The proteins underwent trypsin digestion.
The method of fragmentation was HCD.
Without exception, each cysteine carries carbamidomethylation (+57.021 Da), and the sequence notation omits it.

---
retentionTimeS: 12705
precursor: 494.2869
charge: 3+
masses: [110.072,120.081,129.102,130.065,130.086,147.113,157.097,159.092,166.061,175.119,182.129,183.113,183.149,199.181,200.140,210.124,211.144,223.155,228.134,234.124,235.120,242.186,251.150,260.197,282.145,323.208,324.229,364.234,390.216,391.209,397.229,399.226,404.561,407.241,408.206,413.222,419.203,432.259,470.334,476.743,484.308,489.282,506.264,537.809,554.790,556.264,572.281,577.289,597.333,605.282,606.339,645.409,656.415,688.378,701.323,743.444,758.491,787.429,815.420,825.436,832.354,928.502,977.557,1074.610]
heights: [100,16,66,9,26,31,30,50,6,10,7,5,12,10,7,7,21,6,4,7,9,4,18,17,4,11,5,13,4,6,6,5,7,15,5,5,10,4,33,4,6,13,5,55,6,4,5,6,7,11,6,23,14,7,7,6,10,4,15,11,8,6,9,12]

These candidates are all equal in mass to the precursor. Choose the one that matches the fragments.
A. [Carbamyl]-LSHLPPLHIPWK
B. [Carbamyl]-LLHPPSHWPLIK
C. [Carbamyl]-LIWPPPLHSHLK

B: [Carbamyl]-LLHPPSHWPLIK. Tally of matched b and y ions: 3 for A, 16 for B and 4 for C.

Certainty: 0.99
Peak assignments: immonium H (110.072), a1 (129.102), y1-NH3 (130.086), y1 (147.113), b1 (157.097), immonium W (159.092), internal-PL-CO (183.149), internal-PL (211.144), internal-LH-CO (223.155), internal-HP (235.120), a2 (242.186), internal-LH (251.150), y2 (260.197), internal-PPS (282.145), internal-PLI (324.229), y10+++ (404.561), b3 (407.241), b7++ (413.222), internal-HPPS (419.203), y4 (470.334), y8++ (489.282), b8++ (506.264), y9++ (537.809), b9++ (554.790), y10-H2O++ (597.333), internal-PPSHW (605.282), y10++ (606.339), y5 (656.415), b6 (688.378), b7 (825.436), y8 (977.557), y9 (1074.610)